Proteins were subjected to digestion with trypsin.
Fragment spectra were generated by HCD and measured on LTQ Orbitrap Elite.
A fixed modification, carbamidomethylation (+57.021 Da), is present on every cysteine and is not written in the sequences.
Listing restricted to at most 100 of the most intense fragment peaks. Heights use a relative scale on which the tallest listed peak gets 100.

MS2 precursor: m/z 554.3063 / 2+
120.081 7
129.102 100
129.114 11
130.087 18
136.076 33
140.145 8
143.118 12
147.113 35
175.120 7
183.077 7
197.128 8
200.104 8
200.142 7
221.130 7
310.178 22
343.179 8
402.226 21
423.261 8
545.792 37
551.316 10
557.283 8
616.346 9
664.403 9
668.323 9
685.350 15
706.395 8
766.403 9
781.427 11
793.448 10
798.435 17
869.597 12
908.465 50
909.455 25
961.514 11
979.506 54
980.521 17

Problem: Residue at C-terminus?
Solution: Lysine, written K.

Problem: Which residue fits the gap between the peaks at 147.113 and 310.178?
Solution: The separation is 163.065, consistent with tyrosine (Y) at residue mass 163.063.

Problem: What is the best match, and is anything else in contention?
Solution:
1. KADEIQIYK | 99%

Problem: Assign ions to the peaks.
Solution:
mz,ion
147.113,y1
310.178,y2
423.261,y3
551.316,y4
664.403,y5
793.448,y6
908.465,y7
979.506,y8
200.142,b2
557.283,b5
685.350,b6
343.179,b6^2+
798.435,b7
961.514,b8
129.102,y1-H2O
130.087,y1-NH3
668.323,b6-NH3
545.792,precursor-NH3^2+
136.076,imm Y

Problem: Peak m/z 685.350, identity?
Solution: m/z: 685.350 | Ion: b6 | Description: the first 6 residues (KADEIQ), charge 1+